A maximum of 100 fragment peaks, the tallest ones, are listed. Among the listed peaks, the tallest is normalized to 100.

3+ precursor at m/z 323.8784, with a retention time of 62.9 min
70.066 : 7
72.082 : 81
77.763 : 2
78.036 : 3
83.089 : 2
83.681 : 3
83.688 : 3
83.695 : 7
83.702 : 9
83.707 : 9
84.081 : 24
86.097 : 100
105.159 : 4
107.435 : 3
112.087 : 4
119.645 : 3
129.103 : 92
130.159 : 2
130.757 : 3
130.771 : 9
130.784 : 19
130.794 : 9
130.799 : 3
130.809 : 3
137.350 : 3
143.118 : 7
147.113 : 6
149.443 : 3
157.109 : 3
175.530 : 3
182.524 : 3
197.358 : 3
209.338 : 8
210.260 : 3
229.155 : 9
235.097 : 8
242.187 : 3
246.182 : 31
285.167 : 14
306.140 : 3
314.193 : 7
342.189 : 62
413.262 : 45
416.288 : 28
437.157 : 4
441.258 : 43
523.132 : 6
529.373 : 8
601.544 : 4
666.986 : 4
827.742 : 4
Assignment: RQGVLGIKV [firm]
Mods: none
Calculated mass: 968.6131 Da
Precursor mass error: +0.3 ppm
Explained intensity: 63%
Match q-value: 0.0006
Source protein: Small ribosomal subunit protein uS3 (RPS3, P23396)
Species: Homo sapiens
Precursor neutral mass: 968.613 Da
Stretches of unproven order: R1-Q2, G6-I7, K8-V9
Annotated peaks: 86.097: imm(L/I) | 72.082: imm(V) | 342.189: b3 | 413.262: a4 | 441.258: b4 | 246.182: y2 | 416.288: y4 | 84.081: imm(K-NH3) | 285.167: b2 | 229.155: y2-NH3 | 529.373: y5 | 314.193: a3 | 112.087: imm(R-NH3) | 242.187: int. IK

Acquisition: Sample species: Homo sapiens. Conditions of this sample: material: leukemic blasts; clinical group: acute myeloid leukemia; extract: MHC class I peptides. Measurement was carried out with no protease digestion. Acquisition was done on Q Exactive HF.